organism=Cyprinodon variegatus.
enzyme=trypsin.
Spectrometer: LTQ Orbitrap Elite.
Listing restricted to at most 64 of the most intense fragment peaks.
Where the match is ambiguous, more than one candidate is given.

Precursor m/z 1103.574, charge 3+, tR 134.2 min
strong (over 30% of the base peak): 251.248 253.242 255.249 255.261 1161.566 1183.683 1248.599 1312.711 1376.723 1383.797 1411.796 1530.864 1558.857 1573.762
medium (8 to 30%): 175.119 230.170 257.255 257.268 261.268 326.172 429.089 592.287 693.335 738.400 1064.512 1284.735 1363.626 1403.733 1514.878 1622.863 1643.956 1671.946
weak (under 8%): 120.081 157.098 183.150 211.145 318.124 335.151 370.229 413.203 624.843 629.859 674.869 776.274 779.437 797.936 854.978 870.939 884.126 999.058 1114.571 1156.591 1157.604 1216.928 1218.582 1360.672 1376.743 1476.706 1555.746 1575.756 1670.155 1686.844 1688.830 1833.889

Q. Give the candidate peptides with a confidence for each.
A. [TMT6plex]-M[Oxidation]GLNNK[TMT6plex]DEVFLPLDSPSGNITGTVC[Carbamidomethyl]R (very high, 99%)

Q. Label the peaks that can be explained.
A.
  120.081 immonium F
  175.119 y1
  230.170 tag ion
  318.124 y2-NH3
  326.172 PLD internal
  335.151 y2
  370.229 b2-CH4SO
  413.203 PLDS internal
  592.287 y5
  693.335 y6
  738.400 b9 2+
  1064.512 y10
  1157.604 b17-H2O 2+
  1161.566 y11
  1183.683 b7-CH4SO
  1248.599 y12
  1363.626 y13
  1376.723 b8
  1411.796 b9-CH4SO
  1476.706 y14
  1555.746 y15-H2O
  1558.857 b10-CH4SO
  1573.762 y15
  1622.863 b10
  1671.946 b11-CH4SO
  1686.844 y16

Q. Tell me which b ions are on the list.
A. b8, b9 and b10.

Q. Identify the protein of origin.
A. Uricase (A0A3Q2CAG1), residues 232 to 257; number of other genes with the same peptide: 2.